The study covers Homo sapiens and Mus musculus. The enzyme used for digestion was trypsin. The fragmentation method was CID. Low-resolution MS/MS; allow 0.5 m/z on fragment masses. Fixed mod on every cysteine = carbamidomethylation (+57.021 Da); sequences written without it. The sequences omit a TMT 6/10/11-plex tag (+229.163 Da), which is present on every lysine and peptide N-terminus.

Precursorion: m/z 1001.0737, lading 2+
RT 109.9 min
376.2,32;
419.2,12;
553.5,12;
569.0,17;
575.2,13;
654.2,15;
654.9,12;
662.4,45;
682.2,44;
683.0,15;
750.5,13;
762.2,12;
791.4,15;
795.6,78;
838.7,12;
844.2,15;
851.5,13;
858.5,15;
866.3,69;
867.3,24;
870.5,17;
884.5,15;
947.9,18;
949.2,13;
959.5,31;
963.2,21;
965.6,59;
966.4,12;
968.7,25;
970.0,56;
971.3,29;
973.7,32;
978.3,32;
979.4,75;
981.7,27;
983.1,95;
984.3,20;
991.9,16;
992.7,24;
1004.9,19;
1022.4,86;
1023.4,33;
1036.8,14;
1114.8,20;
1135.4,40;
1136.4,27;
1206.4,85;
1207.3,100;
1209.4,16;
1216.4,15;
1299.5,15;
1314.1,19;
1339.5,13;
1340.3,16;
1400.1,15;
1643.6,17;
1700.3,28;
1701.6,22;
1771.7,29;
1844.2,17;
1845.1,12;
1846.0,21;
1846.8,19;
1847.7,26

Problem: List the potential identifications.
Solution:
1. AGPNLIAIGSSESAQK (confidence 99%)

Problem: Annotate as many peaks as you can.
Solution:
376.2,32 y1;
419.2,12 ?;
553.5,12 ?;
569.0,17 b4;
575.2,13 y3;
654.2,15 a5;
654.9,12 ?;
662.4,45 y4;
682.2,44 b5;
683.0,15 ?;
750.5,13 ?;
762.2,12 ?;
791.4,15 y5;
795.6,78 b6;
838.7,12 ?;
844.2,15 ?;
851.5,13 ?;
858.5,15 ?;
866.3,69 b7;
867.3,24 b7 13C;
870.5,17 ?;
884.5,15 ?;
947.9,18 ?;
949.2,13 ?;
959.5,31 ?;
963.2,21 ?;
965.6,59 y7;
966.4,12 ?;
968.7,25 ?;
970.0,56 ?;
971.3,29 ?;
973.7,32 ?;
978.3,32 ?;
979.4,75 b8;
981.7,27 ?;
983.1,95 ?;
984.3,20 ?;
991.9,16 prec-H2O²⁺;
992.7,24 prec-NH3²⁺;
1004.9,19 ?;
1022.4,86 y8;
1023.4,33 y8 13C;
1036.8,14 ?;
1114.8,20 ?;
1135.4,40 y9;
1136.4,27 y9 13C;
1206.4,85 y10;
1207.3,100 ?;
1209.4,16 ?;
1216.4,15 ?;
1299.5,15 ?;
1314.1,19 ?;
1339.5,13 b12;
1340.3,16 ?;
1400.1,15 ?;
1643.6,17 y14;
1700.3,28 ?;
1701.6,22 ?;
1771.7,29 ?;
1844.2,17 ?;
1845.1,12 ?;
1846.0,21 ?;
1846.8,19 ?;
1847.7,26 ?

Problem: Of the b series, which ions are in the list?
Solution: b4, b5, b6, b7, b8 and b12.

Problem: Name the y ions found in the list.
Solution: y1, y3, y4, y5, y7, y8, y9, y10 and y14.

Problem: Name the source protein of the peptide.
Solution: N(G),N(G)-dimethylarginine dimethylaminohydrolase 1 (DDAH1, O94760, Homo sapiens), residues 181 to 196; the same sequence is also encoded elsewhere (other genes: 1).